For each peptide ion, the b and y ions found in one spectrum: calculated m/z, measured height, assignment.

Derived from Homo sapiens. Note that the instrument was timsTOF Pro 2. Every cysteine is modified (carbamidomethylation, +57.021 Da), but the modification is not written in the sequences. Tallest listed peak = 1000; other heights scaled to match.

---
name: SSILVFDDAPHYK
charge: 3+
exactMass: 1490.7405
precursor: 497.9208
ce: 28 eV
mz: [288.155, 447.235, 496.727, 544.288, 546.261, 615.325, 730.352, 845.379, 992.447]
relInt: [406, 390, 545, 1000, 549, 439, 508, 573, 402]
annotation: ["b3", "y3", "y8 2+", "y4", "y9 2+", "y5", "y6", "y7", "y8"]

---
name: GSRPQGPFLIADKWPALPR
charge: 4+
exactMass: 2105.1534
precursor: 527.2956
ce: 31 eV
mz: [277.176, 292.151, 301.162, 340.677, 398.215, 414.212, 434.264, 456.293, 527.296, 553.346, 583.295, 583.838, 640.380, 739.425, 762.440, 777.415, 827.416, 867.520, 940.500, 982.547, 1053.584]
relInt: [1000, 587, 543, 873, 496, 687, 643, 480, 667, 698, 667, 548, 607, 901, 675, 95, 290, 258, 353, 353, 333]
annotation: ["y5 2+", "b6 2+", "b3", "b7 2+", "b4", "b8 2+", "y7 2+", "y4", "y9 2+", "y5", "b6", "y10 2+", "y11 2+", "y6", "y13 2+", "b14 2+", "b8", "y7", "b9", "y8", "y9"]

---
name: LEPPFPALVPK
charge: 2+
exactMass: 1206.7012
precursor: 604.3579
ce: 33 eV
mz: [243.134, 244.166, 624.408, 771.476, 868.529, 964.550, 965.582]
relInt: [1000, 850, 60, 892, 741, 385, 608]
annotation: ["b2", "y2", "y6", "y7", "y8", "b9", "y9"]

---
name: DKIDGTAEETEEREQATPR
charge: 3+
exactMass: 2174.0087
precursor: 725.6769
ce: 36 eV
mz: [244.129, 272.172, 357.213, 444.257, 472.240, 529.262, 572.315, 608.799, 630.309, 673.321, 701.346, 737.842, 773.361, 852.395, 901.906, 909.909, 959.432, 966.451, 1030.498, 1318.564]
relInt: [215, 601, 816, 502, 529, 650, 574, 758, 359, 1000, 596, 619, 565, 673, 690, 937, 130, 852, 592, 251]
annotation: ["b2", "y2", "b3", "y4", "b4", "b5", "y5", "y10 2+", "b6", "y11 2+", "b7", "y12 2+", "y13 2+", "y15 2+", "b16 2+", "y16 2+", "b9", "y17 2+", "y18 2+", "b12"]